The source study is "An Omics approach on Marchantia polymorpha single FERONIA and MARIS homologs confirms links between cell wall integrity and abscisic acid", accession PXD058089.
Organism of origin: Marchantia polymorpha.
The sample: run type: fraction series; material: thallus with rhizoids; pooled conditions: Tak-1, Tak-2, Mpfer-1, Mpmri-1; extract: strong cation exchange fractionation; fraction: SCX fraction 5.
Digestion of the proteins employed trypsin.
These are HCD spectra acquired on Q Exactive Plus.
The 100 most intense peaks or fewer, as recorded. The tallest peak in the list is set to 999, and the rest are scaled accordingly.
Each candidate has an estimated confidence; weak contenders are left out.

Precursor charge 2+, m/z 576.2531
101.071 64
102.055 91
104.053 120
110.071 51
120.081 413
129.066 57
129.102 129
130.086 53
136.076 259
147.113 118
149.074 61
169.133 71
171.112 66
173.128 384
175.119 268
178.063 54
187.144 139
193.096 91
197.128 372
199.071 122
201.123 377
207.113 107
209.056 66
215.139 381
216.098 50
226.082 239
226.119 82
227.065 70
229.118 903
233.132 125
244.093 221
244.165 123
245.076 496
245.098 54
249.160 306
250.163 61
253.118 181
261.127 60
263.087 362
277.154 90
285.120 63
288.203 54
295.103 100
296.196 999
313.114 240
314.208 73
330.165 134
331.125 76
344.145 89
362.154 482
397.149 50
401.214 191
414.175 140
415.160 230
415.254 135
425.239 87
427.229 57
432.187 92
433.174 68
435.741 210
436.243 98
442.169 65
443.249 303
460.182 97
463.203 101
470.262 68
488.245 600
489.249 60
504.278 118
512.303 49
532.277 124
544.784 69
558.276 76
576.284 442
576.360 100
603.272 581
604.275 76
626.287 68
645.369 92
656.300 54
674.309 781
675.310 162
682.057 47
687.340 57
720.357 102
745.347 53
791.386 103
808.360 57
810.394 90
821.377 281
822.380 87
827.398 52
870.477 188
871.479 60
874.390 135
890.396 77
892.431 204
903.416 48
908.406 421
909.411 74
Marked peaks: 102.055: a1, 120.081: imm F, 175.119: y1, 216.098: a2, 226.082: b2-H2O, 227.065: b2-NH3, 244.093: b2, 245.098: b2 13C, 313.114: b3-H2O, 331.125: b3, 401.214: y3, 460.182: b4-H2O, 488.245: y4, 489.249: y4 13C, 603.272: y5, 604.275: y5 13C, 656.300: y6-H2O, 674.309: y6, 675.310: y6 13C, 821.377: y7, 822.380: y7 13C, 890.396: y8-H2O, 908.406: y8, 909.411: y8 13C
Peptide: ENSFADSPER - almost certain, 99%
Mods: none
Monoisotopic mass: 1150.4891 Da
Error: +2.2 ppm
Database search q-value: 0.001
Measured neutral mass: 1150.492 Da